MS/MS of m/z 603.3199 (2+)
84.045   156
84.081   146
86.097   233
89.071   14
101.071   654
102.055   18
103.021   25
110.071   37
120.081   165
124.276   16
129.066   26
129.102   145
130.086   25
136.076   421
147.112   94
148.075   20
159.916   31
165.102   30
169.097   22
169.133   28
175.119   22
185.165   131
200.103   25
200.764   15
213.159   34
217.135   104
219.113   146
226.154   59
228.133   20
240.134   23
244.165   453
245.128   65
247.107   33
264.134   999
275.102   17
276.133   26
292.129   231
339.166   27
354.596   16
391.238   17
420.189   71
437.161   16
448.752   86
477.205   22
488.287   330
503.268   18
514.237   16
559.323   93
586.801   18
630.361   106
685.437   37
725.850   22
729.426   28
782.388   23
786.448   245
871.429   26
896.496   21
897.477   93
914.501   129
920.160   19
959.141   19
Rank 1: (cam)-AYQGVAAPFPK, 0.80
Fragment matches: immonium Q-NH3 = 84.045, immonium K-NH3 = 84.081, a1 = 101.071, immonium F = 120.081, b1 = 129.066, y1-H2O = 129.102, y1-NH3 = 130.086, immonium Y = 136.076, y1 = 147.112, AP internal = 169.097, PF-CO internal = 217.135, y2-H2O = 226.154, GVA internal = 228.133, AAP internal = 240.134, y2 = 244.165, PF internal = 245.128, a2 = 264.134, b2 = 292.129, y3 = 391.238, b3 = 420.189, b4 = 477.205, y4 = 488.287, y5 = 559.323, y6 = 630.361, y7 = 729.426, y8 = 786.448, y9-NH3 = 897.477, y9 = 914.501

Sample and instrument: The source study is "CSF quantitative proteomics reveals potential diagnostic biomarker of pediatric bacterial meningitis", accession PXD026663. Taxon: Homo sapiens. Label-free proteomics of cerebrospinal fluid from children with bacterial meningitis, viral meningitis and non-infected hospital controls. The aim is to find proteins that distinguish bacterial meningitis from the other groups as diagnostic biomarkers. Conditions of this sample: material: cerebrospinal fluid. Protease used: trypsin. Instrument used: Q Exactive. The peak lists were processed by MaxQuant, which moves fragments of known charge to their 1+ m/z.